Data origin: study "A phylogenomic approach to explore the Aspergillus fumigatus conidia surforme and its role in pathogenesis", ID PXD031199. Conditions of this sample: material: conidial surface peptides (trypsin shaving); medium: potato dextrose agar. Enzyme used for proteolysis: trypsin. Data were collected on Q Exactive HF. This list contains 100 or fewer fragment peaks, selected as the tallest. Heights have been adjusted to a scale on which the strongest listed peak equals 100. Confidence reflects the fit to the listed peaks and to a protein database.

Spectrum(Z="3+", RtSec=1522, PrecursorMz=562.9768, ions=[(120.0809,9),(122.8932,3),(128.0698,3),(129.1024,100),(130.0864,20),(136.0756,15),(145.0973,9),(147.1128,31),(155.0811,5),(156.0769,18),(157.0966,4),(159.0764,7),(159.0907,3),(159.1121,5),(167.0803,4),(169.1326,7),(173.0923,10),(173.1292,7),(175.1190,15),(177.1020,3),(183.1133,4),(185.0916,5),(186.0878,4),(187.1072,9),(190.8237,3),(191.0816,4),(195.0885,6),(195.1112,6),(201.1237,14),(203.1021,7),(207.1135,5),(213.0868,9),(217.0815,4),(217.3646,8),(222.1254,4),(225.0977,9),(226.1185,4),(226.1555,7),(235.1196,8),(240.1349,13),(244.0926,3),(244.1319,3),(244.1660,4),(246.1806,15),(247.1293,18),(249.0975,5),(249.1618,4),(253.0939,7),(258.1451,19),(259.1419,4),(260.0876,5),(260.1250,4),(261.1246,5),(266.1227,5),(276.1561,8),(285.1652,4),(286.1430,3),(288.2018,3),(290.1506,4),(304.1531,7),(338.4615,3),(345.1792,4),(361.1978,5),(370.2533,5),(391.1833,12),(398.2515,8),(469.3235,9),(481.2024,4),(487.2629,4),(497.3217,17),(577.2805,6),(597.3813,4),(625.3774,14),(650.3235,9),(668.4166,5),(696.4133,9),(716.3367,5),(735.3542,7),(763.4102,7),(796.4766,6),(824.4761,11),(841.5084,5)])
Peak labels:
147.11: y1 +K
276.16: y2 +E
391.18: y3 +D
577.28: y5 +SV
735.35: y7 +SA
285.17: b2 +RQ
398.25: b3 +L
497.32: b4 +V
249.16: b4(2+)
625.38: b5 +Q
696.41: b6 +A
824.48: b7 +Q
129.10: y1-H2O
130.09: y1-NH3
258.15: y2-H2O
370.25: a3
469.32: a4
597.38: a5
668.42: a6
796.48: a7
345.18: internal SASV
Candidate: RQLVQAQKSASVDEK (99%)
Precursor neutral mass: 1685.909 Da | Order not shown by the fragments: R1-Q2, S9-A10, S11-V12